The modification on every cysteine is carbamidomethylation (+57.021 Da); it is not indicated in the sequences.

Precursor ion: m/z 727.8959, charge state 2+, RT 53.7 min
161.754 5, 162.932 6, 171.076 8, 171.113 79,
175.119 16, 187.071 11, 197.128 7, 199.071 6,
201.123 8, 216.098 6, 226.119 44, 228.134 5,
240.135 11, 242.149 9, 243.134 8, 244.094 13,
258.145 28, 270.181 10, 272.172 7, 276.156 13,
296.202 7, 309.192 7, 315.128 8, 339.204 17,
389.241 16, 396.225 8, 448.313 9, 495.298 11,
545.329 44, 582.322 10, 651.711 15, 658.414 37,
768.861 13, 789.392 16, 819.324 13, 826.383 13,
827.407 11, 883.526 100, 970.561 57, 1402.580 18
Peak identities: 171.113 = b2; 187.071 = AD internal; 216.098 = QS internal; 226.119 = PQ internal; 242.149 = b3; 243.134 = LE internal; 244.094 = DQ internal; 258.145 = y2-H2O; 270.181 = IGV internal; 276.156 = y2; 315.128 = ADQ internal; 339.204 = PQI internal; 389.241 = y3; 396.225 = PQIG internal; 545.329 = y5; 658.414 = y6; 883.526 = y8; 970.561 = y9
Suggested sequence: AVADQSPQIGVLEK
Posterior probability: 0.99
Mods: none | Molecular formula: C63H107N17O22 | Monoisotopic mass: 1453.7777 Da | Intensity explained: 70% | Cleavages seen: 8 of 13 | Residues whose order the peaks leave open: A1-V2, D4-Q5, P7-Q8, G10-V11, E13-K14

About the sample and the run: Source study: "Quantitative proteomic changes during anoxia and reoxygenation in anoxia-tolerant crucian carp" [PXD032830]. Experimental condition: organism: Carassius carassius. Proteins were proteolysed with trypsin. MS used: Q Exactive.